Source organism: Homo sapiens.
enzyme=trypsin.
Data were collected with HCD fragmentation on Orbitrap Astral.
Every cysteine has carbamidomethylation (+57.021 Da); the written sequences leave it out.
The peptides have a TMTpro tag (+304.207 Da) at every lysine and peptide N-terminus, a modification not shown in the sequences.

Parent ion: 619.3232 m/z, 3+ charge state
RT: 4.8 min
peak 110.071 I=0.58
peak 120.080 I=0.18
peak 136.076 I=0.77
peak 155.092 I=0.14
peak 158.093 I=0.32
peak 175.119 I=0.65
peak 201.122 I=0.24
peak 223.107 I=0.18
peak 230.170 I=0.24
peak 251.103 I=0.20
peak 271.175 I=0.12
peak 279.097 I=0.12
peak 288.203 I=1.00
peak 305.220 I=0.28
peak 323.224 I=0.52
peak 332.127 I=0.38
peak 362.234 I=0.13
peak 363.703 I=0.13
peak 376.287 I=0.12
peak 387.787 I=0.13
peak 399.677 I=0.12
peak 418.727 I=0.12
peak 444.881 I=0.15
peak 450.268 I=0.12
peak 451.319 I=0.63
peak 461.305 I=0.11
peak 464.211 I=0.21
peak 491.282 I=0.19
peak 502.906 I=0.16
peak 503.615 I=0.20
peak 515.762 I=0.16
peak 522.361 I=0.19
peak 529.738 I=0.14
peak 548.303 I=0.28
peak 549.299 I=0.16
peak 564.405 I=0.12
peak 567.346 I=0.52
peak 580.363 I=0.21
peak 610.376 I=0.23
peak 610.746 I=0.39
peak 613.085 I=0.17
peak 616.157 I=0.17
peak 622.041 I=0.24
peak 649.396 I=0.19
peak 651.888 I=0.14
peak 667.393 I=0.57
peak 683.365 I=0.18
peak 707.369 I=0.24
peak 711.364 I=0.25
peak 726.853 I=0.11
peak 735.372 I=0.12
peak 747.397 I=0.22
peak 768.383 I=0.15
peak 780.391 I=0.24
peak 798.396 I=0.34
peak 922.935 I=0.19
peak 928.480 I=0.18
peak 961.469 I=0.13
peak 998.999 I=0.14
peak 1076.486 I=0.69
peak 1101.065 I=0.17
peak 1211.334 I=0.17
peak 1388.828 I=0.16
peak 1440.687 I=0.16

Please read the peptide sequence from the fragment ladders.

From precursor m/z 619.3232 and charge 3+, the neutral mass comes to 1854.948 Da.

The y ladder begins at 19.018 (water plus a proton) and is read from the C-terminus:
y1 451.319: +432.301 = K(+304.21)
y2 580.363: +129.044 = E
y3 667.393: +87.030 = S
From: last y ion; to: whole peptide (MH+); difference: 1188.56 = a gap, not read here

b ions read from the N-terminal end; the starting point is a proton (1.007):
b 491.282: +490.275 = a mass that would fit W, or A + D, or E + G, after taking off the terminal +304.21
b 548.303: +57.021 = G
b 711.364: +163.061 = Y
b 798.396: +87.032 = S
b 961.469: +163.073 = Y
b 1076.486: +115.017 = D

Across the two ladders, b 1076.486 to the complement of y 667.393: 113.08 = L/I

From these steps alone: [490.275 Da]GYSYDLSEK. Read L as L or I.

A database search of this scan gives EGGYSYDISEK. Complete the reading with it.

[+304.2071]-EG accounts for the 490.275 gap (calc. 490.271).
Peptide mass: 1854.950 Da (calculated).

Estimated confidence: 98%
Assignments: 136.076 = Imm-Y | 1076.486 = b7 | 451.319 = y1 | 667.393 = y3 | 798.396 = b5 | 548.303 = b3 | 711.364 = b4 | 780.391 = b5-H2O | 580.363 = y2 | 491.282 = b2 | 649.396 = y3-H2O | 928.480 = precursor++ | 683.365 = a4 | 961.469 = b6